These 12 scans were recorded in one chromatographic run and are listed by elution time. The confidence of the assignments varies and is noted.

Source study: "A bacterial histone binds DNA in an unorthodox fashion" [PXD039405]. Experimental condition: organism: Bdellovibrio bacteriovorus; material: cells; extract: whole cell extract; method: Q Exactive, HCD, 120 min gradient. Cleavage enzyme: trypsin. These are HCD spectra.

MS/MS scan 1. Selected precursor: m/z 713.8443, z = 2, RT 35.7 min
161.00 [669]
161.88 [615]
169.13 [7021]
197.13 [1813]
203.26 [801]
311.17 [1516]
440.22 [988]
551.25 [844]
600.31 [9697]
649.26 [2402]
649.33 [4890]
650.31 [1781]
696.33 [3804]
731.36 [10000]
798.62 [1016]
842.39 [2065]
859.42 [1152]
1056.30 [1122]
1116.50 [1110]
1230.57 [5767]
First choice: PVNEQQPQTEEK (prob. 90%)
Assigned peaks: a2 169.13, b2 197.13, b3 311.17, b4 440.22, b5-NH3 551.25, b6 696.33, y6 731.36, y7-NH3 842.39, y7 859.42, y9 1116.50, y10 1230.57

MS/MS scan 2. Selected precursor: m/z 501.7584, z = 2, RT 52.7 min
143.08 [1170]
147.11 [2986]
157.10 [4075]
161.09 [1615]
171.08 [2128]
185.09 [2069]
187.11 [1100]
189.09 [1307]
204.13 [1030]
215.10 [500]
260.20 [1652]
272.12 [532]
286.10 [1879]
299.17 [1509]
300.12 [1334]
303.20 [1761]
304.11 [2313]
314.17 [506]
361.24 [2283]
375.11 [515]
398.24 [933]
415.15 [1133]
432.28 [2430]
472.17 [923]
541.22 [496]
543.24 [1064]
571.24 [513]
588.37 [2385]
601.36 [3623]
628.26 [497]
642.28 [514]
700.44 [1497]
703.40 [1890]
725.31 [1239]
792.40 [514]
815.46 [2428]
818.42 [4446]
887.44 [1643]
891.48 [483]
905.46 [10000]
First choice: PSDDGVATLK (prob. 99%)
Assigned peaks: y1 147.11, a2 157.10, b2 185.09, y2 260.20, a3 272.12, b3 300.12, y3 361.24, internal SDDG 375.11, b4 415.15, y4 432.28, b5 472.17, a6 543.24, b6 571.24, y6 588.37, b7 642.28, y7 703.40, b8-H2O 725.31, y8 818.42, y9-H2O 887.44, y9 905.46

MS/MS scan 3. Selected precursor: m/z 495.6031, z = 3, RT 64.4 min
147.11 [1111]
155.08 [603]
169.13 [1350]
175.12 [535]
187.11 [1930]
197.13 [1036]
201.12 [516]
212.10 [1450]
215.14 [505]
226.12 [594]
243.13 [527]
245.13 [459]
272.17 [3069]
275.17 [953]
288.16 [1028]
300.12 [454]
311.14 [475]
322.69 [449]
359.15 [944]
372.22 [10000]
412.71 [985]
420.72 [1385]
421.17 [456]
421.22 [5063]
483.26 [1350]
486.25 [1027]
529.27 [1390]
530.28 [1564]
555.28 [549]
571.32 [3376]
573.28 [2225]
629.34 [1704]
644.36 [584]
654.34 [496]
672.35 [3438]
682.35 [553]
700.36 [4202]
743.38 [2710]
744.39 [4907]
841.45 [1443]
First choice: LTK[+58.0055]GDVLDAQPAAK (prob. 70%)
Assigned peaks: y1 147.11, b2-H2O 197.13, b3++ 201.12, b2 215.14, internal K[+58.0055]GD 359.15, b9++ 486.25, b5-H2O 555.28, b5 573.28, b6-H2O 654.34, b6 672.35, y7-H2O 682.35, y7 700.36

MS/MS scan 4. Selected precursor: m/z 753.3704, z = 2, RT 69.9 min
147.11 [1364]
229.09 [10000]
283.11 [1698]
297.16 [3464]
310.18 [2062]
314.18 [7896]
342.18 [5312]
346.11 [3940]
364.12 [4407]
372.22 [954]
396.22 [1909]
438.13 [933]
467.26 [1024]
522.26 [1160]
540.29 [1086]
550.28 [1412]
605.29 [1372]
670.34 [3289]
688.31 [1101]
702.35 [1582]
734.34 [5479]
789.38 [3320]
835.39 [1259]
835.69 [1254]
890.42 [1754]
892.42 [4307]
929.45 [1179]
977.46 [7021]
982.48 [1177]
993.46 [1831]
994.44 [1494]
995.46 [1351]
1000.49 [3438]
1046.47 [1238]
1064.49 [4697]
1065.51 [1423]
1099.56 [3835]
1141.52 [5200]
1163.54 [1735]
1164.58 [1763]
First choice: GGNIVATGTPDDIM[+15.9949]K with an M+1 precursor (prob. 99%)
Assigned peaks: y1 147.11, b3 229.09, a4 314.18, b4 342.18, y4 522.26, b8 670.34, y6 734.34, y7 835.39, y8 892.42, y9 993.46, y10-CH4SO 1000.49, y10-H2O 1046.47, y10 1064.49, y11-CH4SO 1099.56, y11 1163.54

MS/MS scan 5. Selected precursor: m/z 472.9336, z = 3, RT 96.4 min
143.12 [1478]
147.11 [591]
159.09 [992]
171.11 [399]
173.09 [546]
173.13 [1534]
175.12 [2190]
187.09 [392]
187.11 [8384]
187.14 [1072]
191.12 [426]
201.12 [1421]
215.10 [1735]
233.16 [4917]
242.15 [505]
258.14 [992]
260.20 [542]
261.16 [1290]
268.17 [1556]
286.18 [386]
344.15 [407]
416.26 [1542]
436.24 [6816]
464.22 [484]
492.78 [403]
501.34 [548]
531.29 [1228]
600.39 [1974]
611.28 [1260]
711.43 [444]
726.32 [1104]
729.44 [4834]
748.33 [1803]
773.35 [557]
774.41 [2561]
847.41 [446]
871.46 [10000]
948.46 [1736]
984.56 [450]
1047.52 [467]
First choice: FLATLPGK[+58.0055]DQLR (prob. 75%)
Assigned peaks: internal AT 173.09, y1 175.12, a2 233.16, internal QL 242.15, b2 261.16, internal LPG 268.17, internal LAT 286.18, y3 416.26, y7++ 436.24, y8++ 492.78, y4 531.29, y6 774.41, y7 871.46, y8 984.56

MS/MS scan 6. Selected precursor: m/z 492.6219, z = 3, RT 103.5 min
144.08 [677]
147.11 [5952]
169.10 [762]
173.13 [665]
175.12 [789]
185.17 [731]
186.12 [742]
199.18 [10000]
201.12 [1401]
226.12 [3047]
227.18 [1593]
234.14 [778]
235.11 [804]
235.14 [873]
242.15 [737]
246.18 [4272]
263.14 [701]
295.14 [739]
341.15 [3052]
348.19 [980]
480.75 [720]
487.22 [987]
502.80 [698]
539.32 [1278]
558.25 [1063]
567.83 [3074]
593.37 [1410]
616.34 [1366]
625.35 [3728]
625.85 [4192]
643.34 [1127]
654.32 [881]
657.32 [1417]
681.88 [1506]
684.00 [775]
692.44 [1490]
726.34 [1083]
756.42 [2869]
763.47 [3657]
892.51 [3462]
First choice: IIDGK[+57.0215]EAVSFLVK (prob. 75%)
Assigned peaks: y1 147.11, a2 199.18, b2 227.18, internal SF 235.11, y2 246.18, b6-H2O++ 348.19, internal DGK[+57.0215]E 487.22, y9++ 539.32, y10++ 567.83, y5 593.37, y11-H2O++ 616.34, y11++ 625.35, y11++ isotope 625.85, y12++ 681.88, y6 692.44, y7 763.47, y8 892.51

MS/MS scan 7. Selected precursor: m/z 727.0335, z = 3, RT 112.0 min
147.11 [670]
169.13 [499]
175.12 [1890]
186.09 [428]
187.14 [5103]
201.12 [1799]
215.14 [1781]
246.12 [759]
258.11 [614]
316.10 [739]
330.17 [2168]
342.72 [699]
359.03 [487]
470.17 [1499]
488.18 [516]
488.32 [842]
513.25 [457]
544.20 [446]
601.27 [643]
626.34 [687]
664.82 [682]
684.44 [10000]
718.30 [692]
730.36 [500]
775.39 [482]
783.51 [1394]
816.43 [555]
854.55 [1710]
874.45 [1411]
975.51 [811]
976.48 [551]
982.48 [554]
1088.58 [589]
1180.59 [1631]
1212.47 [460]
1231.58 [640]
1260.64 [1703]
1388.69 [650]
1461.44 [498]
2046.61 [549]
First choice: TLDLSTSAQGDLTFTLNHSR with an M+2 precursor (prob. 99%)
Assigned peaks: y1 175.12, a2 187.14, b2 215.14, b3 330.17, y4 513.25, y5 626.34, y13++ 730.36, y7 874.45, y8 975.51, y9 1088.58, y11 1260.64, y12 1388.69

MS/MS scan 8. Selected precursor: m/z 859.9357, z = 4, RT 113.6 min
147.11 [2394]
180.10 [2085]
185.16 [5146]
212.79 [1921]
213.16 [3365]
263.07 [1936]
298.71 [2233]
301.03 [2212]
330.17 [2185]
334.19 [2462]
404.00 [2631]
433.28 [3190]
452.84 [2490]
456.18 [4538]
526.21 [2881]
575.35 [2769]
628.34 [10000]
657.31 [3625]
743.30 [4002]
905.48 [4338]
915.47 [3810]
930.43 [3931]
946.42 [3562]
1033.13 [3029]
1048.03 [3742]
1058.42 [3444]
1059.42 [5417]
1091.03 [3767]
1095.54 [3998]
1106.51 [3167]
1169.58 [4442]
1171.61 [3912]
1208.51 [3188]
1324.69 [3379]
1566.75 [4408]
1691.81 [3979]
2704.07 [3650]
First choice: IVMSDRNVLN[+0.9840]LSPDTTIEITQYQNDAATGKK (prob. 45%) or IVMSDRNVLNLSPDTTIEITQYQNDAATGKK with an M+1 precursor (prob. 35%)
The extra dalton could be deamidation or an isotope peak.
Assigned peaks under the best match: y1 147.11, a2 185.16, b2 213.16, y4 433.28, y6 575.35, internal PDTTIE 657.31, b8 915.47, b19-H2O++ 1048.03, y20++ 1091.03, y10 1095.54, b21++ 1171.61, y14 1566.75

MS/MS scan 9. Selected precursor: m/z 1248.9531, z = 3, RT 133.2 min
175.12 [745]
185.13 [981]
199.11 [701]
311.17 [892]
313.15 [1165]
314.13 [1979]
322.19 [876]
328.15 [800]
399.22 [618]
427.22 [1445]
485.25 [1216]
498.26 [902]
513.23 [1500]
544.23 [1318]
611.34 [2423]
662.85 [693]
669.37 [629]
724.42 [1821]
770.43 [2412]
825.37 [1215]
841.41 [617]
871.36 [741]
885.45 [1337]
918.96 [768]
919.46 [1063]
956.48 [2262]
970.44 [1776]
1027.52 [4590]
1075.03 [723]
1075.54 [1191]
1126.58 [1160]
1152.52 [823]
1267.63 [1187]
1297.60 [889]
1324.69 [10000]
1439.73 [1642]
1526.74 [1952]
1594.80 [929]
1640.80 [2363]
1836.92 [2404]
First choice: ALIPTDLPSTEEPETPTNPVNSDPTVAADTALYFR with an M+2 precursor (prob. 98%)
Assigned peaks: y1 175.12, b2 185.13, internal PT 199.11, internal NPV 311.17, internal PTN 313.15, internal PTD 314.13, y2 322.19, internal PET 328.15, internal LPST 399.22, internal IPTD 427.22, y3 485.25, internal PVNSD 513.23, internal PSTEE 544.23, b6 611.34, y12++ 662.85, y5 669.37, b7 724.42, y6 770.43, y7 885.45, y17++ 918.96, y17++ isotope 919.46, y8 956.48, y9 1027.52, y20++ 1075.03, y20++ isotope 1075.54, y10 1126.58, b12 1267.63, y12 1324.69, y13 1439.73, y14 1526.74, y15 1640.80, y17 1836.92

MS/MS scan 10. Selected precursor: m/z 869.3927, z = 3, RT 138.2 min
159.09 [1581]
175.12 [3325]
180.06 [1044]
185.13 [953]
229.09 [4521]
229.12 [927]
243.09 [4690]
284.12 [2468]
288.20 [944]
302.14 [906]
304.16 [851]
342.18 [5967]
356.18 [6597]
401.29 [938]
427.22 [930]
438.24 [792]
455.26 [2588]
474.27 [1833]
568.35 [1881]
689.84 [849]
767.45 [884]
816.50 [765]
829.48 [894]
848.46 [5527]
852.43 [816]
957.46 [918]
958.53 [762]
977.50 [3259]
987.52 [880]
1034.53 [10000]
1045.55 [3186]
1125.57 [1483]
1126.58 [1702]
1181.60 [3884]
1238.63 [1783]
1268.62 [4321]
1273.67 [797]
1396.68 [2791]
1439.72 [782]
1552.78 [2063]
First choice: EQEDDLADDETADISELELALDR with an M+1 precursor (prob. 90%)
Assigned peaks: y1 175.12, y4 474.27, y7 829.48, y8 958.53, y9 1045.55, y11 1273.67

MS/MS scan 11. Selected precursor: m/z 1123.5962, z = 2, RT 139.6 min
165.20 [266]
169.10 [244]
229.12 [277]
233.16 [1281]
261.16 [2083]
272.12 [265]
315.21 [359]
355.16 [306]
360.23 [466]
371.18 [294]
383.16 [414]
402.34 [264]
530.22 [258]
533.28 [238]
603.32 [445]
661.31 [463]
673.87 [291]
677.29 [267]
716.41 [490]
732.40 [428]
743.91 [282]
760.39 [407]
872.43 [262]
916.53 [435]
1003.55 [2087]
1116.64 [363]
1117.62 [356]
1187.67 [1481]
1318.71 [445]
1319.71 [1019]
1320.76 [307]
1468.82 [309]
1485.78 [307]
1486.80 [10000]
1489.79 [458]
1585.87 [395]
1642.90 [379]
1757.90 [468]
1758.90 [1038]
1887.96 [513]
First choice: FLVEN[+0.9840]GVPAMAISSLLTQAQR (prob. 98%)
Assigned peaks: internal PA 169.10, internal VE 229.12, a2 233.16, b2 261.16, internal N[+0.9840]GV 272.12, b3 360.23, internal PAMA 371.18, y5 603.32, b6 661.31, y6 716.41, a7 732.40, y14++ 743.91, b7 760.39, y8 916.53, y9 1003.55, y10 1116.64, y11 1187.67, y12 1318.71, y14-H2O 1468.82, y14 1486.80, y15 1585.87, y16 1642.90, y17 1757.90

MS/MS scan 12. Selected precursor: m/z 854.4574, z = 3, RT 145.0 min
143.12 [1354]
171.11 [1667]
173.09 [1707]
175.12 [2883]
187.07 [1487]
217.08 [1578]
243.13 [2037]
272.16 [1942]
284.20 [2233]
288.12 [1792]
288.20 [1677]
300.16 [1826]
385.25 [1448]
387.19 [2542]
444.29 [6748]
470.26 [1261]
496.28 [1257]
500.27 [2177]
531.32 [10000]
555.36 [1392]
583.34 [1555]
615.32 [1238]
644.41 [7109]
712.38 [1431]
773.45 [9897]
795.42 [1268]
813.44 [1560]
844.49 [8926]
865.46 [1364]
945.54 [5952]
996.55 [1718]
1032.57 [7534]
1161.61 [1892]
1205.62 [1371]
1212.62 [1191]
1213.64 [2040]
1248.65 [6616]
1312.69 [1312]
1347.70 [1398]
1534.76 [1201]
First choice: GLIEGLETLTGEVSESTAEISGVIR with an M+1 precursor (prob. 90%)
Assigned peaks: a2 143.12, b2 171.11, internal TA 173.09, y1 175.12, internal EG 187.07, internal SE 217.08, internal IE 243.13, internal LTG 272.16, b3 284.20, internal TGE 288.12, y2 288.20, internal IEG 300.16, internal TGEV 387.19, y4 444.29, b5 470.26, y5 531.32, b6 583.34, y6 644.41, b7 712.38, y7 773.45, b8-H2O 795.42, b8 813.44, y8 844.49, y17-H2O++ 865.46, y9 945.54, y10 1032.57, y11 1161.61, b12 1213.64, y12 1248.65, b13 1312.69, y13 1347.70